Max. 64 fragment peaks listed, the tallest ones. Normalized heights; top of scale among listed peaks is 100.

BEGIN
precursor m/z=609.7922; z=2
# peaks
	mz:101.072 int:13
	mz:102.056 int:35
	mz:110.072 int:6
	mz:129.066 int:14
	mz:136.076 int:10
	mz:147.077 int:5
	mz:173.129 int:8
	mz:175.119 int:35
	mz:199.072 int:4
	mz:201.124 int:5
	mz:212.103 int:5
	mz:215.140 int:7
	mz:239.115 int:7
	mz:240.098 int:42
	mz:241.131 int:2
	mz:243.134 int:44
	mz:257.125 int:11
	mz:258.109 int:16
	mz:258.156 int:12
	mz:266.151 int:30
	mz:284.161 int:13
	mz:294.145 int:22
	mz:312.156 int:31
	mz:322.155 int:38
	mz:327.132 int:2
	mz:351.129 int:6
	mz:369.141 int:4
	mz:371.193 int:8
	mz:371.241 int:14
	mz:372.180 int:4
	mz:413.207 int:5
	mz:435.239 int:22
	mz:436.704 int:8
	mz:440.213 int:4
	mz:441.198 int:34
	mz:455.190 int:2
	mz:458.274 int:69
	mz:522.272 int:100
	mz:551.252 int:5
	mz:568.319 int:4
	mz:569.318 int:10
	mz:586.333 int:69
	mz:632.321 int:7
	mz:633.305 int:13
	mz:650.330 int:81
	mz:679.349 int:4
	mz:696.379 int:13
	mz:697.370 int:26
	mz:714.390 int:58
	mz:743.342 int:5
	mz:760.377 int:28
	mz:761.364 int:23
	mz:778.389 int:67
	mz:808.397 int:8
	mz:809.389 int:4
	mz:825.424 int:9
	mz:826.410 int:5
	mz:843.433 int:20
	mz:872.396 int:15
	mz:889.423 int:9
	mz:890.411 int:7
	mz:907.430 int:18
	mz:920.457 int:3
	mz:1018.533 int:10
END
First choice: (pyro)-QSLEQQSLM(ox)R
Conf.: very strong, 99%
Chemical formula: C49H83N15O19S | Precursor error: -1.0 ppm | Bond coverage: 8 of 9 | Protein: Sodium stibogluconate resistance protein (Tb07.27E10.660, Q57ZF5) | Stretches of unproven order: Q1-S2
Peak assignments:
101.072  imm(Q)
102.056  imm(E)
173.129  internal SL-CO
175.119  y1+
199.072  b2+
201.124  internal SL
215.140  internal LE-CO
240.098  internal EQ-H2O
243.134  internal LE
257.125  internal QQ
258.109  internal EQ
258.156  y2-CH4SO+
284.161  a3+
294.145  b3-H2O+
312.156  b3+
322.155  y2+
371.193  internal LEQ
371.241  y3-CH4SO+
413.207  a4+
435.239  y3+
441.198  b4+
458.274  y4-CH4SO+
522.272  y4+
551.252  b5-H2O+
586.333  y5-CH4SO+
632.321  y5-H2O+
633.305  y5-NH3+
650.330  y5+
714.390  y6-CH4SO+
760.377  y6-H2O+
761.364  y6-NH3+
778.389  y6+
843.433  y7-CH4SO+
889.423  y7-H2O+
890.411  y7-NH3+
907.430  y7+

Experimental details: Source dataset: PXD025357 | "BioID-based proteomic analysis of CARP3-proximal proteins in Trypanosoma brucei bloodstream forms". The sample under study is from Trypanosoma brucei. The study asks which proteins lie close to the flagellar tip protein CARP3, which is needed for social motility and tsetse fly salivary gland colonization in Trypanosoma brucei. Sample conditions: material: cells; time: bloodstream form. The peptides come from proteins digested with trypsin. Instrument of acquisition: Q Exactive. Fragment peaks have been charge-reduced to 1+ wherever their charge could be determined.